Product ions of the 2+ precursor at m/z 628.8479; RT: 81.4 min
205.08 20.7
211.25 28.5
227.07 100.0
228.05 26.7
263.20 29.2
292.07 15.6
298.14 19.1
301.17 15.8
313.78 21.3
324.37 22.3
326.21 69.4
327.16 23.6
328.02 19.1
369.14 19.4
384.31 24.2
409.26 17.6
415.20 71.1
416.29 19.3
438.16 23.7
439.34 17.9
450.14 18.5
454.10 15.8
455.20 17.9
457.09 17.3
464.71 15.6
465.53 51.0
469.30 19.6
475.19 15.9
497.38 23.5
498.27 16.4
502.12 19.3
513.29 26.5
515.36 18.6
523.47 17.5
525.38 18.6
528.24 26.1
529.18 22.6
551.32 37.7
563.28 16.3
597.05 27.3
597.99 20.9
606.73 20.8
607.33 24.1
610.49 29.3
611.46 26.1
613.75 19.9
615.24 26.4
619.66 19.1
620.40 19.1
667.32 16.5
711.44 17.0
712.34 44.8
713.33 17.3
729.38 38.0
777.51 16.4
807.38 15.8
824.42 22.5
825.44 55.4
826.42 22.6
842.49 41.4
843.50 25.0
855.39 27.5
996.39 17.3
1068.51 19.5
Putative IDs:
#1 FGSPLLNLPEVA (0.99)
Calculated mass: 1255.6812 Da
Precursor error: +0.0 ppm
Matched intensity: 29%
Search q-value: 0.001
Neutral mass: 1255.681 Da
Termini: one end was not made by the enzyme
Residues whose order the peaks leave open: F1-G2, P4-L5, L6-N7, P9-E10, V11-A12
Ion assignments:
| m/z | ion |
|---|---|
| 205.08 | b_2+ |
| 292.07 | b_3+ |
| 415.20 | y_4+ |
| 416.29 | y_4+ isotope |
| 502.12 | b_5+ |
| 528.24 | y_5+ |
| 711.44 | b_7-H2O+ |
| 712.34 | b_7-NH3+ |
| 713.33 | b_7-NH3+ isotope |
| 729.38 | b_7+ |
| 824.42 | b_8-H2O+ |
| 825.44 | b_8-NH3+ |
| 826.42 | b_8-NH3+ isotope |
| 842.49 | b_8+ |
| 843.50 | b_8+ isotope |
| 1068.51 | b_10+ |

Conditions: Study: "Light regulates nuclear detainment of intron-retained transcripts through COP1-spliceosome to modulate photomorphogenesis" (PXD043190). The sample was obtained from Arabidopsis thaliana. Sample details: genotype: DCS5 overexpression (YFP tag); treatment: immunoprecipitation bait DCS5 (YFP tag). Enzyme: trypsin. Instrument used: Orbitrap Fusion. Fragmentation used: HCD. Fragment m/z values are accurate only to about 0.5.